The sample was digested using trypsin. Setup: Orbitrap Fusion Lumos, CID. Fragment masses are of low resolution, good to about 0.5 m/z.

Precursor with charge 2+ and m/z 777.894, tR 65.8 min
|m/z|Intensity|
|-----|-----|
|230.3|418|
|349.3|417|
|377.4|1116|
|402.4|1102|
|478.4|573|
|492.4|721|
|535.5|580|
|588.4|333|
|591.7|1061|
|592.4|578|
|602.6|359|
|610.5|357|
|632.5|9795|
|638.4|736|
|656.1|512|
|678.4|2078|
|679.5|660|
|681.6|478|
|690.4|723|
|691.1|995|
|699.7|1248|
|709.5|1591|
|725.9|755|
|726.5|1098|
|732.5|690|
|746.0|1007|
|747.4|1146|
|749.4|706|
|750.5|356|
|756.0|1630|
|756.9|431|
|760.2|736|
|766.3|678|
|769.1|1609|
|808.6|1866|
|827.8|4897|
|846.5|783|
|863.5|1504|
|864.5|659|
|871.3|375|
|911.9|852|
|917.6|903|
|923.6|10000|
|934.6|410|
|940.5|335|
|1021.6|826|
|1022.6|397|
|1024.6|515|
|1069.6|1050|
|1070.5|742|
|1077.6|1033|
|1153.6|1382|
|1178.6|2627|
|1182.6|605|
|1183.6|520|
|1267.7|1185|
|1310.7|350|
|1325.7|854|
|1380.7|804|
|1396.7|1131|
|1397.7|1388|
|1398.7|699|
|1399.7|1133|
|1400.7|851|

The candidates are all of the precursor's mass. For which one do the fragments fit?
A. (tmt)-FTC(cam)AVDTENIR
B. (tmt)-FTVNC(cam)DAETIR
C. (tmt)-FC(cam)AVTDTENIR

(A)
b and y ions that find a matching peak: 17 for A, 8 for B and 11 for C.

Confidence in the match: confident
Fragment matches: 923.6: b6 | 632.5: y5 | 1178.6: y10 | 808.6: b5 | 769.1: prec-H2O 2+ | 709.5: b4 | 1153.6: b8 | 1267.7: b9 | 747.4: y6 | 377.4: b1 | 402.4: y3 | 1077.6: y9 | 917.6: y8 | 1380.7: b10 | 846.5: y7 | 638.4: b3 | 478.4: b2 | 1024.6: b7 | 681.6: a4 | 349.3: a1 | 610.5: a3